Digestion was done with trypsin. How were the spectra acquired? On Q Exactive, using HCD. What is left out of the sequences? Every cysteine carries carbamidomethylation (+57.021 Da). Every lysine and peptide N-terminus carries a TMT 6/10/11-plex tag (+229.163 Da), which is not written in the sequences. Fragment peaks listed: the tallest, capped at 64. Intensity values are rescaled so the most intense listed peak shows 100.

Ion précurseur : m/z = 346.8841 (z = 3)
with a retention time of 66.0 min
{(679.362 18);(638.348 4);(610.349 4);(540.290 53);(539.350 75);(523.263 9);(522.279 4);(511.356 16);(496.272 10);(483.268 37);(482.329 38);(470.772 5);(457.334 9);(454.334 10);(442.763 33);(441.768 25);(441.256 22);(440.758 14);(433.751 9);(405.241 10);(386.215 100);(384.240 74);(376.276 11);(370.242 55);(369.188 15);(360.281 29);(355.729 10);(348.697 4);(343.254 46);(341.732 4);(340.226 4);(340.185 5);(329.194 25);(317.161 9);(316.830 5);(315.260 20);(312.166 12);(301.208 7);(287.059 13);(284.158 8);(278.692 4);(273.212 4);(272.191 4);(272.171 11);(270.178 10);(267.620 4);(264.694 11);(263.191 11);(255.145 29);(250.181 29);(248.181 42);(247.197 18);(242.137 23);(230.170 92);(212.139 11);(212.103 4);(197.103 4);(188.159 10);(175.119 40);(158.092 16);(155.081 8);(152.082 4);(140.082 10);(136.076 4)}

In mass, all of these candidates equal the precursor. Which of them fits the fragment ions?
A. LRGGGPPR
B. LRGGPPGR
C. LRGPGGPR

The answer is C.

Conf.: 99%
Peak labels:
| m/z | ion |
|---|---|
| 175.12 | y_1 +R |
| 272.17 | y_2 +P |
| 329.19 | y_3 +G |
| 386.22 | y_4 +G |
| 483.27 | y_5 +P |
| 242.14 | y_5^2 |
| 540.29 | y_6 +G |
| 348.70 | y_7^2 +R |
| 343.25 | b_1 +L |
| 250.18 | b_2^2 +R |
| 278.69 | b_3^2 +G |
| 355.73 | b_5^2 +PG |
| 384.24 | b_6^2 +G |
| 158.09 | y_1-NH3 |
| 255.15 | y_2-NH3 |
| 312.17 | y_3-NH3 |
| 369.19 | y_4-NH3 |
| 523.26 | y_6-NH3 |
| 679.36 | y_7-NH3 |
| 340.19 | y_7-NH3^2 |
| 482.33 | b_2-NH3 |
| 539.35 | b_3-NH3 |
| 270.18 | b_3-NH3^2 |
| 315.26 | a_1 |
| 155.08 | int. GP |
| 212.10 | int. GPG |
| 230.17 | intact tag |